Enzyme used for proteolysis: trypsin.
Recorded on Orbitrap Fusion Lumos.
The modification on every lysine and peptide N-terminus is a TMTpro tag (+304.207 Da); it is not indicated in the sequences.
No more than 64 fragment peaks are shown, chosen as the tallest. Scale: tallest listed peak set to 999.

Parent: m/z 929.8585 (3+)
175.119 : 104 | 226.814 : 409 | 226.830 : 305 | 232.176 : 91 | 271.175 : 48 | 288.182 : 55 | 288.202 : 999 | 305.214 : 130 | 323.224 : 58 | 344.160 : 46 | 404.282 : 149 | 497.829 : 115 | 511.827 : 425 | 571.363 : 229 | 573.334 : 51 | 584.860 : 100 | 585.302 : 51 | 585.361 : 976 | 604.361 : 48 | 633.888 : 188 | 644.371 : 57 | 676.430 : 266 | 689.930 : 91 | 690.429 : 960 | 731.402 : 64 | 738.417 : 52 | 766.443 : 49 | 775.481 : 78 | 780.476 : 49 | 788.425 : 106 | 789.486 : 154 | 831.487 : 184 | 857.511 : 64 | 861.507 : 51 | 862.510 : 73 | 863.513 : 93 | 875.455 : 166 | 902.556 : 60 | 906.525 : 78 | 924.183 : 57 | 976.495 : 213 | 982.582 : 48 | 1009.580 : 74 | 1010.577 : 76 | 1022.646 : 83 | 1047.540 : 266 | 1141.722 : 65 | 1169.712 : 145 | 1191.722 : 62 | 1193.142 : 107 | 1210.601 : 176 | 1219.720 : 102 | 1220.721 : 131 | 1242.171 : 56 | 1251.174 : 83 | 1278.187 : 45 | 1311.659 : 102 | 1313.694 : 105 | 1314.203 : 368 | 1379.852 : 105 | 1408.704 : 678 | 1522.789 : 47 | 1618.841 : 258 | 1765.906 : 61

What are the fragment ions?
175.119	y(1)
288.202	y(2)
573.334	y(5)
644.371	y(6)
731.402	y(7)
788.425	y(8)
875.455	y(9)
976.495	y(10)
1047.540	y(11)
1210.601	y(12)
1311.659	y(13)
1408.704	y(14)
1618.841	y(16)
1765.906	y(17)
404.282	b(1)
1022.646	b(4)
511.827	b(4)++
1169.712	b(5)
585.361	b(5)++
633.888	b(6)++
1379.852	b(7)
690.429	b(7)++
789.486	b(9)++
906.525	b(11)++
271.175	y(2)-NH3
780.476	b(9)-H2O++
1242.171	b(19)-NH3++
1141.722	a(5)
924.183	parent-NH3+++
766.443	internal GKEF
305.214	cleaved tag

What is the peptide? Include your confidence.
VGKEFPLPTYATSGSAGLDLR (firm)

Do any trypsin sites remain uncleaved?
1 missed, following K3.

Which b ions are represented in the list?
b1, b4, b5, b6, b7, b9 and b11.

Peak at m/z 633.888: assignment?
m/z 633.888 represents b(6)++, namely the first 6 residues (VGKEFP), charge 2+.

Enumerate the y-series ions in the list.
y1, y2, y5, y6, y7, y8, y9, y10, y11, y12, y13, y14, y16 and y17.